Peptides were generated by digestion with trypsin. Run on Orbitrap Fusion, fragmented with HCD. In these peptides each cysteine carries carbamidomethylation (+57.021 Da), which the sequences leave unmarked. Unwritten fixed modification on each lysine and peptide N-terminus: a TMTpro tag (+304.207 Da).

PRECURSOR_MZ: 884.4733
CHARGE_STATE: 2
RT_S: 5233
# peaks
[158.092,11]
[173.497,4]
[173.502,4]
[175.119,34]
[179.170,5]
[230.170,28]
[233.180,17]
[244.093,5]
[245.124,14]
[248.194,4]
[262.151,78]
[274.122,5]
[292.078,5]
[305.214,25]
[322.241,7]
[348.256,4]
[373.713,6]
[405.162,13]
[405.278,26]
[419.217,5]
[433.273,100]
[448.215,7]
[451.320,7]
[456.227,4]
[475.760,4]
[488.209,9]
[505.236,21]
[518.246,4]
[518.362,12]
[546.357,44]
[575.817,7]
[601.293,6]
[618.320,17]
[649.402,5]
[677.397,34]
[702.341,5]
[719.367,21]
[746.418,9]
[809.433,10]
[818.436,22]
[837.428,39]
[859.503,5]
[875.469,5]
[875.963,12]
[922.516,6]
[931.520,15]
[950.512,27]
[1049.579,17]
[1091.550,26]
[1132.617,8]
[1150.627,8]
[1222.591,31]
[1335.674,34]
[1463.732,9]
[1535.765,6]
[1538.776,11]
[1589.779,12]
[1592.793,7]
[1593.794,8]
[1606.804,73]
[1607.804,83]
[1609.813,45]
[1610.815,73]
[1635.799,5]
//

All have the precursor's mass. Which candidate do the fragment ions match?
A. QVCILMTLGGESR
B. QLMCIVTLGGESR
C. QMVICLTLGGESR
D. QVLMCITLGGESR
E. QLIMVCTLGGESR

It's B: QLMCIVTLGGESR.

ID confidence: 0.99
Peak identities:
y1-NH3: 158.09
y1: 175.12
int. GGE: 244.09
y2-NH3: 245.12
y2: 262.15
int. CI: 274.12
int. MC: 292.08
tag ion: 305.21
int. LMC: 405.16
a1: 405.28
b1: 433.27
y4: 448.22
y5-NH3: 488.21
y5: 505.24
int. LMCI: 518.25
a2: 518.36
b2: 546.36
y6-NH3: 601.29
y6: 618.32
a3: 649.40
b3: 677.40
y7-NH3: 702.34
y7: 719.37
a4: 809.43
y8: 818.44
b4: 837.43
precursor-H2O^2: 875.47
precursor-NH3^2: 875.96
a5: 922.52
y9: 931.52
b5: 950.51
b6: 1049.58
y10: 1091.55
b7-H2O: 1132.62
b7: 1150.63
y11: 1222.59
y12: 1335.67